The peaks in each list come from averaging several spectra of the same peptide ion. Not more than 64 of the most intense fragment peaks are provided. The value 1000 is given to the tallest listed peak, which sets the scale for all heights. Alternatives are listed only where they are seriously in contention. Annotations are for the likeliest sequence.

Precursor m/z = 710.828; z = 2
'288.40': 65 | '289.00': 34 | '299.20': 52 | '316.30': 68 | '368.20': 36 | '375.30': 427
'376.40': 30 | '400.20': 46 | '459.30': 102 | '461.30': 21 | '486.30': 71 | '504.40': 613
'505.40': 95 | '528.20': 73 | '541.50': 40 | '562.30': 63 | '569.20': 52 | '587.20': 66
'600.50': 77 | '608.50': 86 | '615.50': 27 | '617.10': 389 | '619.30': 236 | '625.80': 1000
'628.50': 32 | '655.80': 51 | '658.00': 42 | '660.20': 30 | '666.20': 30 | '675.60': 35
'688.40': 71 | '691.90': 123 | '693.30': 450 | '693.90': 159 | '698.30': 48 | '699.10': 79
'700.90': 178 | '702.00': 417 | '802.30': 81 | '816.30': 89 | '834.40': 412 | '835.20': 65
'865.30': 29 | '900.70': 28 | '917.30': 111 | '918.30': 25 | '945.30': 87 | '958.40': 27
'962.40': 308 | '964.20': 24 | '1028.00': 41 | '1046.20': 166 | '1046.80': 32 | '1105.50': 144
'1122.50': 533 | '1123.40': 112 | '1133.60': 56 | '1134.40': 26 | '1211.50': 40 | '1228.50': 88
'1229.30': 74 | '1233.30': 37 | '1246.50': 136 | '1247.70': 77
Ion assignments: y3 at 375.30 | y4 at 504.40 | y5 at 619.30 | y7 at 834.40 | y8 at 962.40 | y9 at 1122.50 | y10(2+) at 625.80 | b3 at 299.20 | b4 at 459.30 | b5 at 587.20 | b7 at 802.30 | b8 at 917.30 | b11 at 1246.50 | y4-H2O at 486.30 | y6-H2O at 688.40 | y7-H2O at 816.30 | b5-H2O at 569.20 | b6-NH3 at 698.30 | b11-H2O at 1228.50 | y9-NH3 or a10 at 1105.50 | precursor-H2O(2+) at 702.00 | y3 iso1 at 376.40 | y4 iso1 at 505.40 | b8 iso1 at 918.30 | y9 iso1 at 1123.40 | b11-H2O iso1 at 1229.30 | b11 iso1 at 1247.70
Rank 1: GIQC[Carbamidomethyl]QQSDESIR
Confidence: confident, 99%
PTMs: carbamidomethylation on C4 | Share of listed intensity explained: 65% | Backbone bonds with an ion: 8 of 11 | Protein match: Nucleoporin nup186 (nup186, P78847) | Order not fixed by the main ion series: G1-I2, Q6-S7, S10-I11

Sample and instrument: This sample is of Schizosaccharomyces pombe origin. Fragmentation: CID. Expect fragment mass errors of up to 0.5 m/z.